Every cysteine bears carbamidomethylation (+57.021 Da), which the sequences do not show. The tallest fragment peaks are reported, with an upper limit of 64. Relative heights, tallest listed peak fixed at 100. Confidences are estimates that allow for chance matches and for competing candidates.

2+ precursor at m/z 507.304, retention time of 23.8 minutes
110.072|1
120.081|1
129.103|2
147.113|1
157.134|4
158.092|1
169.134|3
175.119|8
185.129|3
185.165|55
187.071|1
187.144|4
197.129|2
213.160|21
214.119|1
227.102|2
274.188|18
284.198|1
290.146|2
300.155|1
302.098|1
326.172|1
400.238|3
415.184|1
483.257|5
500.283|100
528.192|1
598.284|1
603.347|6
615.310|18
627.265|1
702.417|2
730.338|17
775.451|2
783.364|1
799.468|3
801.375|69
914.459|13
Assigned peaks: 603.347 (y6), 187.144 (a2), 799.468 (y8), 400.238 (y8 2+), 702.417 (y7), 197.129 (b2-H2O), 129.103 (y1-H2O), 284.198 (a3), 147.113 (y1)
Leading candidate: TLPVASAQVK
Estimated confidence: 85%
Close rivals: -
Calculated mass: 1012.5917 Da
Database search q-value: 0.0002
Measured neutral mass: 1012.593 Da
Cleavage: one end was not made by the enzyme

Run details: In terms of species, the sample is from Moorella thermoacetica ATCC 39073. Sample conditions: strain: ATCC 39073. The protease here was trypsin. Data were collected with HCD fragmentation on Orbitrap Fusion Lumos.